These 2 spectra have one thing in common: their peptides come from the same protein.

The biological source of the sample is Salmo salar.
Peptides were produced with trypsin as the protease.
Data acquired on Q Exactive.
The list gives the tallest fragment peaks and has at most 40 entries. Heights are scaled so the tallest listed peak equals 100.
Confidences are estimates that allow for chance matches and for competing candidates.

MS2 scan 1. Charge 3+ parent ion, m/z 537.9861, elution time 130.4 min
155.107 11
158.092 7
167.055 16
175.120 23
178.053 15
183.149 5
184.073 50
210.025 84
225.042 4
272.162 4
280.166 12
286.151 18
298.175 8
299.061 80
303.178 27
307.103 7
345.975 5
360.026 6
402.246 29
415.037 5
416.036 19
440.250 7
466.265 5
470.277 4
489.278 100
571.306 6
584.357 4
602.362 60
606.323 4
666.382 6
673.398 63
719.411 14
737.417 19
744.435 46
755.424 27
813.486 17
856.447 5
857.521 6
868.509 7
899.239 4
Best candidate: SPLSVSLALAALSVGAR
Certainty: 0.99
Labelled peaks: 158.092 y1-NH3+, 175.120 y1+, 272.162 SLA internal, 280.166 b3-H2O+, 286.151 y3-NH3+, 298.175 b3+, 303.178 y3+, 402.246 y4+, 466.265 b5-H2O+, 489.278 y5+, 571.306 b6+, 584.357 y6-H2O+, 602.362 y6+, 666.382 b7-H2O+, 673.398 y7+, 737.417 b8-H2O+, 744.435 y8+, 755.424 b8+, 857.521 y9+, 868.509 b9+

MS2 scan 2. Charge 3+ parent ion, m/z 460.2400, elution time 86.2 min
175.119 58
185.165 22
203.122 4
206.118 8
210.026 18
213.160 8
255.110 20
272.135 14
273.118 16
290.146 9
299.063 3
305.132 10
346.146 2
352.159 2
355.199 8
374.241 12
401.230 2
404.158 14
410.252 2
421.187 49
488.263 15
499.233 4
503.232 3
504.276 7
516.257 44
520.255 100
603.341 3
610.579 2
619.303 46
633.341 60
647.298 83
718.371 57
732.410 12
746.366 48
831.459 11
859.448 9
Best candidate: DRPFMVIVMDR
Certainty: 0.99
Labelled peaks: 175.119 y1+, 185.165 VI-CO internal, 213.160 VI internal, 255.110 b2-NH3+, 272.135 b2+, 273.118 y2-NH3+, 290.146 y2+, 346.146 VMD internal, 352.159 b3-NH3+, 401.230 RPF internal, 404.158 y3-NH3+, 421.187 y3+, 488.263 a4+, 499.233 b4-NH3+, 503.232 y4-NH3+, 516.257 b4+, 520.255 y4+, 619.303 a5+, 633.341 y5+, 647.298 b5+, 718.371 a6+, 732.410 y6+, 746.366 b6+, 831.459 a7+, 859.448 b7+

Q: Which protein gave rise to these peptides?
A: Thyroxine-binding globulin (LOC106580072, A0A1S3NL72).

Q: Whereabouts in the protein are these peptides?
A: SPLSVSLALAALSVGAR (97-113), DRPFMVIVMDR (411-421).

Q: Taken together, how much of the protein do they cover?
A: 28 of the 438 residues, or 6%.